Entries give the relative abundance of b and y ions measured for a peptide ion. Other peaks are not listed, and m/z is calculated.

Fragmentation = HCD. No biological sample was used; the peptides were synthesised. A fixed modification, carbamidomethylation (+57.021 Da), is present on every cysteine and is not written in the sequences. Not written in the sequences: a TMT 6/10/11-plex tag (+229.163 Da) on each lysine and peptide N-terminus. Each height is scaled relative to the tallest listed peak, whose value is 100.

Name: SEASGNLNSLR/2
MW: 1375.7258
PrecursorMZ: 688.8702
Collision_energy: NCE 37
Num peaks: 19
175.119 100 y1
288.203 17 y2
317.202 33 b1
375.235 11 y3
446.245 50 b2
489.278 17 y4
517.282 33 b3
602.362 6 y5
604.314 28 b4
661.335 28 b5
716.405 6 y6
773.426 17 y7
775.378 94 b6
860.458 39 y8
888.462 39 b7
931.496 56 y9
1002.505 33 b8
1060.538 33 y10
1089.537 28 b9

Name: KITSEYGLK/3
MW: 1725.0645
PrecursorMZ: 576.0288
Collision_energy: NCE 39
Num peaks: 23
294.218 67 b1++
350.760 42 b2++
376.276 95 y1
401.284 57 b3++
444.800 34 b4++
489.360 26 y2
509.321 100 b5++
546.381 82 y3
587.428 24 b1
590.853 35 b6++
619.363 59 b7++
675.905 11 b8++
700.512 6 b2
709.445 39 y4
801.560 4 b3
838.487 11 y5
925.519 17 y6
1017.634 11 b5
1026.567 18 y7
1139.651 7 y8
1180.698 3 b6
1237.719 7 b7
1350.803 3 b8

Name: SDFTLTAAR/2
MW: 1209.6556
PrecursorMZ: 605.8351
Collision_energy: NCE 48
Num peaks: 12
175.119 100 y1
246.156 65 y2
317.193 13 y3
418.241 5 y4
432.229 47 b2
531.325 4 y5
579.298 27 b3
632.373 2 y6
680.345 31 b4
779.441 9 y7
793.429 7 b5
894.468 4 y8

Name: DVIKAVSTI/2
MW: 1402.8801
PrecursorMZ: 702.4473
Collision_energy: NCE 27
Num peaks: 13
233.150 3 y2
320.182 2 y3
345.197 17 b1
444.266 10 b2
457.807 19 b4++
493.326 20 b5++
542.860 100 b6++
557.350 7 b3
586.376 49 b7++
636.900 57 b8++
847.545 6 y6
960.629 6 y7
1059.698 8 y8

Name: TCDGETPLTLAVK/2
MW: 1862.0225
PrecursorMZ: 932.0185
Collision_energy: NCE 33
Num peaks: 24
331.218 22 b1
376.276 100 y1
475.344 44 y2
491.249 10 b2
546.381 48 y3
606.275 92 b3
659.465 20 y4
663.297 6 b4
760.513 17 y5
792.340 38 b5
873.597 2 y6
893.387 52 b6
970.650 41 y7
990.440 1 b7
1071.698 11 y8
1103.524 10 b8
1200.740 2 y9
1204.572 10 b9
1257.762 22 y10
1317.656 9 b10
1372.788 2 y11
1388.693 12 b11
1487.761 8 b12
1532.819 3 y12

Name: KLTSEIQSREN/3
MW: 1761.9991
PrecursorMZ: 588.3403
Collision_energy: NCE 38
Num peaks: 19
133.061 9 y1
294.218 37 b1++
350.760 23 b2++
401.284 28 b3++
418.204 3 y3
444.800 13 b4++
505.237 10 y4
509.321 100 b5++
565.863 51 b6++
587.428 6 b1
629.892 40 b7++
633.295 14 y5
673.408 14 b8++
746.379 18 y6
875.422 7 y7
962.454 13 y8
1017.634 3 b5
1063.501 13 y9
1176.585 13 y10

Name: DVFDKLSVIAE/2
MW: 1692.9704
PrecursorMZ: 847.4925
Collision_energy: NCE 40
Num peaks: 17
148.060 5 y1
219.098 7 y2
345.197 63 b1
444.266 26 b2
532.313 32 b5++
588.855 35 b6++
591.334 13 b3
632.371 100 b7++
681.905 30 b8++
706.361 61 b4
738.447 10 b9++
773.966 2 b10++
988.624 5 y7
1063.619 4 b5
1103.651 1 y8
1176.703 3 b6
1263.735 2 b7